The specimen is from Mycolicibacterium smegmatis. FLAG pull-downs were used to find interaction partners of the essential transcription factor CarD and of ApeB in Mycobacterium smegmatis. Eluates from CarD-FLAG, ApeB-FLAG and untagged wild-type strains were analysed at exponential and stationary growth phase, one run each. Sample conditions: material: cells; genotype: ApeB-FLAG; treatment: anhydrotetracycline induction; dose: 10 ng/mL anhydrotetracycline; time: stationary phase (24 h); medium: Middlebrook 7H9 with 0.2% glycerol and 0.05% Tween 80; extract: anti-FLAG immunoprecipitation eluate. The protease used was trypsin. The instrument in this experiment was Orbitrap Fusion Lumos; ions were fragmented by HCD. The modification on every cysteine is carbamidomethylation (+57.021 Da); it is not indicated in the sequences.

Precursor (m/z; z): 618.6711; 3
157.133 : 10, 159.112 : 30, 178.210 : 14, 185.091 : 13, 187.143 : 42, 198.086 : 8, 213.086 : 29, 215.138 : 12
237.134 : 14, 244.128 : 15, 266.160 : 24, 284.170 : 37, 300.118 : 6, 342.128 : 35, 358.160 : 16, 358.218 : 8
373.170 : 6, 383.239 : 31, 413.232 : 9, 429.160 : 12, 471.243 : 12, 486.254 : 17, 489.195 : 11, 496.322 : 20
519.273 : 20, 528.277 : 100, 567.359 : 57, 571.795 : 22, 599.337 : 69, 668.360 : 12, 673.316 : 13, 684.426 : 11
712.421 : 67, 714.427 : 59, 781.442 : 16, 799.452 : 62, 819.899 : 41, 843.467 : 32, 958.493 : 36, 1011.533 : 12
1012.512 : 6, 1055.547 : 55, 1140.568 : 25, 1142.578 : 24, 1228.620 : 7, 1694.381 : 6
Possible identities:
* KDELLLSPDEFAIVHK, probability 0.99
Modifications: none | Theoretical neutral mass: 1852.9935 Da | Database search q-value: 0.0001 | Organism: Mycolicibacterium smegmatis
Fragment matches:
157.133 : 10 (?), 159.112 : 30 (?), 178.210 : 14 (?), 185.091 : 13 (internal SP), 187.143 : 42 (?), 198.086 : 8 (?), 213.086 : 29 (internal PD), 215.138 : 12 (?)
237.134 : 14 (internal VH), 244.128 : 15 (b2), 266.160 : 24 (y2-H2O), 284.170 : 37 (y2), 300.118 : 6 (internal SPD), 342.128 : 35 (internal PDE), 358.160 : 16 (internal DEL), 358.218 : 8 (?)
373.170 : 6 (b3), 383.239 : 31 (y3), 413.232 : 9 (y7-H2O++), 429.160 : 12 (internal SPDE), 471.243 : 12 (internal DELL), 486.254 : 17 (b4), 489.195 : 11 (internal PDEF), 496.322 : 20 (y4)
519.273 : 20 (y9-H2O++), 528.277 : 100 (y9++), 567.359 : 57 (y5), 571.795 : 22 (y10++), 599.337 : 69 (b5), 668.360 : 12 (?), 673.316 : 13 (internal PDEFAI), 684.426 : 11 (a6)
712.421 : 67 (b6), 714.427 : 59 (y6), 781.442 : 16 (b7-H2O), 799.452 : 62 (b7), 819.899 : 41 (?), 843.467 : 32 (y7), 958.493 : 36 (y8), 1011.533 : 12 (b9)
1012.512 : 6 (?), 1055.547 : 55 (y9), 1140.568 : 25 (b10), 1142.578 : 24 (y10), 1228.620 : 7 (?), 1694.381 : 6 (?)